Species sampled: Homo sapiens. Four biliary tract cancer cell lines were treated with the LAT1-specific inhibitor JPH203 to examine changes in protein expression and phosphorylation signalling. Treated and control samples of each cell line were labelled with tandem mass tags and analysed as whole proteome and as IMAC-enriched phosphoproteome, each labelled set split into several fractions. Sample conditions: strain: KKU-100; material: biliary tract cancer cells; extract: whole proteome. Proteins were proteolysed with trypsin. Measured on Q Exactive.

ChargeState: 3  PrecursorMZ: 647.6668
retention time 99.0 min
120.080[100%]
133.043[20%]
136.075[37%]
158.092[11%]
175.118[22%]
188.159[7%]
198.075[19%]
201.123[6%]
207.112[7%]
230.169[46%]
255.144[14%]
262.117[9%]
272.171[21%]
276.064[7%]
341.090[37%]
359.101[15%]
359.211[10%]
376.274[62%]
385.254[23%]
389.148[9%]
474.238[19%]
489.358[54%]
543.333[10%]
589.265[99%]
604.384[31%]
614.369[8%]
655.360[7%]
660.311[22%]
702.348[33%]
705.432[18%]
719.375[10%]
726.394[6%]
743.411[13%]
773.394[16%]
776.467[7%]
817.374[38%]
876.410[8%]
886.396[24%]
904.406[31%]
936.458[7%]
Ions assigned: 376.274 y1 +K(tmt) | 489.358 y2 +L | 604.384 y3 +D | 705.432 y4 +T | 776.467 y5 +A | 359.211 b1 +(tmt)-E | 474.238 b2 +D | 589.265 b3 +D | 702.348 b4 +L | 817.374 b5 +N(deam) | 904.406 b6 +S | 886.396 b6-H2O | 876.410 a6 | 262.117 internal FN | 120.080 Imm-F | 230.169 intact tag
Suggested sequence: (tmt)-EDDLN(deam)SFNATDLK(tmt)
Estimated probability: 0.99
Mods: a TMT 6/10/11-plex tag on the N-terminus, deamidation on N5 and a TMT 6/10/11-plex tag on K13
Molecular formula: C78[13C]8H135N17[15N]2O31
Monoisotopic mass: 1939.9780 Da
Precursor mass error: +0.3 ppm
Explained intensity: 62%
Cleavages seen: 11 of 12
Protein match: Leukotriene A-4 hydrolase (LTA4H, P09960)
Protein positions: 481-493
Species: Homo sapiens